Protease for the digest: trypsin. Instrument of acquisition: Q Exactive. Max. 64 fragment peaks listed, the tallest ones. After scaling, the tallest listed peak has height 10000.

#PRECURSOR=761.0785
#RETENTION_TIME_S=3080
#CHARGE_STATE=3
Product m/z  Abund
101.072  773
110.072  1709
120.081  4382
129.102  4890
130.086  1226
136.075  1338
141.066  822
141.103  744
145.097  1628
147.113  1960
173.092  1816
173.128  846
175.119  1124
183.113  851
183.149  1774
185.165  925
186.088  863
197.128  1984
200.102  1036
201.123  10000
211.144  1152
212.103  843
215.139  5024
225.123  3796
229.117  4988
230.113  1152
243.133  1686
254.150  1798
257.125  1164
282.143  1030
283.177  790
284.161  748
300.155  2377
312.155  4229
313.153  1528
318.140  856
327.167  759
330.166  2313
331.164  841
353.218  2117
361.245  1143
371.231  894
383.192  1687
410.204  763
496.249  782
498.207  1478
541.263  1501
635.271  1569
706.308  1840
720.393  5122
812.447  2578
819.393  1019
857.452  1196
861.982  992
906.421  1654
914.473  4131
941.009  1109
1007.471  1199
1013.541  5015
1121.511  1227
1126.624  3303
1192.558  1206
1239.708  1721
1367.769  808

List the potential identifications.
DLTAGTVGGAAQLIVGHPFDTIK
Estimated confidence: 99%

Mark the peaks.
201.123 [a2]; 720.393 [y6]; 215.139 [LT internal]; 1013.541 [y9]; 229.117 [b2]; 129.102 [y1-H2O]; 120.081 [imm F]; 312.155 [b3-H2O]; 1126.624 [y10]; 812.447 [y16++]; 330.166 [b3]; 197.128 [LT-H2O internal]; 147.113 [y1]; 173.092 [TA internal]; 1239.708 [y11]; 110.072 [imm H]; 383.192 [b4-H2O]; 145.097 [TA-CO internal]; 541.263 [b6-H2O]; 130.086 [y1-NH3]; 857.452 [y7]; 257.125 [GGAA internal]; 230.113 [TAG internal]; 361.245 [y3]; 941.009 [y19++]; 200.102 [AQ internal]; 861.982 [y17++]; 186.088 [GGA internal]; 212.103 [TAG-H2O internal]; 331.164 [TAGT internal]; 101.072 [imm Q]

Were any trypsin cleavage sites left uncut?
No missed sites.

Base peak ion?
Ion: a2. m/z: 201.123. Corresponds to the first 2 residues (DL), charge 1+, minus CO.

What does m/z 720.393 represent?
Assignment for m/z 720.393: y6, i.e. the last 6 residues (PFDTIK), charge 1+.